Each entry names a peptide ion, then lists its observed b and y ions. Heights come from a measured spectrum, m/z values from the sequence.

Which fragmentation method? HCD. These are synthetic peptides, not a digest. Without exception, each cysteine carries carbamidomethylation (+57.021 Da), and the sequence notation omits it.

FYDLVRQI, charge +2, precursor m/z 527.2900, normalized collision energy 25
132.102	2 = y1
260.160	1 = y2
311.139	17 = b2
416.262	14 = y3
426.166	21 = b3
453.756	2 = y7++
461.743	3 = b7++
515.330	21 = y4
539.250	3 = b4
628.414	19 = y5
743.441	100 = y6
794.420	4 = b6
906.504	17 = y7
922.478	3 = b7

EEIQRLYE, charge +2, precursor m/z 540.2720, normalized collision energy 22
148.060	85 = y1
259.092	44 = b2
311.124	100 = y2
354.687	7 = y5++
372.177	12 = b3
385.214	8 = b6++
411.229	36 = y6++
466.745	14 = b7++
580.309	53 = y4
656.336	8 = b5
708.367	79 = y5
769.420	53 = b6
821.452	69 = y6
932.484	42 = b7

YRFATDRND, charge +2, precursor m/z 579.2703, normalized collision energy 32
320.172	25 = b2
404.189	57 = y3
455.730	54 = b7++
467.240	8 = b3
497.739	10 = y8++
512.752	55 = b8++
519.216	8 = y4
538.277	13 = b4
620.263	18 = y5
639.325	17 = b5
691.301	37 = y6
754.352	69 = b6
838.369	100 = y7
910.453	7 = b7

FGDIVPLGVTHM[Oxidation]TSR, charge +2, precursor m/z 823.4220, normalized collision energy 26
320.124	18 = b3
363.199	1 = y3
433.208	23 = b4
510.234	1 = y4
532.277	21 = b5
557.787	50 = y10++
607.322	9 = y11++
647.293	2 = y5
663.864	3 = y12++
721.377	2 = y13++
742.413	2 = b7
748.341	8 = y6
799.435	1 = b8
847.409	2 = y7
898.503	2 = b9
904.431	9 = y8
1017.515	3 = y9
1114.567	100 = y10
1213.636	7 = y11

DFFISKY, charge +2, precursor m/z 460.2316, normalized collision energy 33
182.081	24 = y1
263.103	60 = b2
310.176	60 = y2
329.184	1 = y5++
397.208	100 = y3
410.171	12 = b3
510.292	44 = y4
657.361	53 = y5

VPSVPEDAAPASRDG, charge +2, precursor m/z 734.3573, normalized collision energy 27
197.128	9 = b2
284.160	35 = b3
383.229	29 = b4
543.247	28 = y11++
592.781	5 = y12++
602.289	17 = y6
673.326	6 = y7
684.823	27 = y14++
724.351	2 = b7
744.363	10 = y8
859.390	6 = y9
866.425	2 = b9
988.433	3 = y10
1085.486	100 = y11
1184.554	3 = y12
1271.586	9 = y13

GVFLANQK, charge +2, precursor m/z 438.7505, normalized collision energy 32
147.113	11 = y1
157.097	27 = b2
275.171	19 = y2
287.171	2 = y5++
304.166	20 = b3
360.706	3 = y6++
389.214	32 = y3
460.251	100 = y4
573.336	49 = y5
720.404	35 = y6

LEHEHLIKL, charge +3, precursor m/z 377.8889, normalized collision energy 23
132.102	9 = y1
243.134	17 = b2
243.686	3 = y4++
260.197	25 = y2
312.216	1 = y5++
323.651	14 = b5++
373.281	10 = y3
376.737	4 = y6++
380.193	11 = b3
445.266	77 = y7++
486.365	8 = y4
500.782	41 = b8++
509.235	2 = b4
509.788	100 = y8++
623.424	4 = y5
646.294	13 = b5
752.466	6 = y6
759.378	18 = b6
872.462	6 = b7

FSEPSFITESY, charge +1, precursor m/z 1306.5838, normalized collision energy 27
182.081	2 = y1
235.108	7 = b2
269.113	8 = y2
364.150	10 = b3
398.156	4 = y3
461.203	15 = b4
499.203	10 = y4
548.235	17 = b5
612.288	10 = y5
695.304	49 = b6
759.356	11 = y6
808.388	59 = b7
846.388	3 = y7
909.435	19 = b8
943.441	100 = y8
1038.478	20 = b9
1072.483	9 = y9
1125.510	13 = b10

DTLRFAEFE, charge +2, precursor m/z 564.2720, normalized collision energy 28
148.060	49 = y1
217.082	5 = b2
295.129	51 = y2
352.690	2 = b6++
417.211	5 = b7++
424.171	1 = y3
486.267	8 = b4
490.745	1 = b8++
633.336	4 = b5
704.373	19 = b6
798.378	6 = y6
833.415	100 = b7
911.462	8 = y7
980.484	35 = b8

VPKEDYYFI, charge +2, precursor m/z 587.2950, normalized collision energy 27
132.102	31 = y1
197.128	4 = b2
279.170	63 = y2
325.223	1 = b3
366.682	1 = b6++
442.234	2 = y3
448.213	6 = b7++
454.266	2 = b4
521.748	5 = b8++
537.761	12 = y8++
569.293	4 = b5
605.297	2 = y4
732.356	18 = b6
895.420	100 = b7
977.461	6 = y7
1042.488	47 = b8
1074.514	18 = y8

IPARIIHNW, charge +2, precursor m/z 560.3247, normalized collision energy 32
205.097	52 = y1
319.140	39 = y2
401.258	56 = b7++
438.282	14 = b4
456.199	22 = y3
458.280	51 = b8++
503.783	82 = y8++
551.366	27 = b5
664.450	73 = b6
801.509	100 = b7
909.505	14 = y7
1006.558	61 = y8

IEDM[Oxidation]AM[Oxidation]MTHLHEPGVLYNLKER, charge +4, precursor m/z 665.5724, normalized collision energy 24
175.119	3 = y1
243.134	44 = b2
358.161	11 = b3
432.257	3 = y3
468.269	6 = y7++
568.978	3 = y14+++
594.840	22 = y10++
695.352	3 = y17+++
719.031	6 = y18+++
727.891	6 = y12++
736.304	3 = b12++
768.043	17 = y19+++
786.043	6 = b20+++
806.385	100 = y20+++
822.447	6 = y6
849.399	31 = y21+++
862.876	6 = b15++
919.418	6 = b16++
1188.674	6 = y10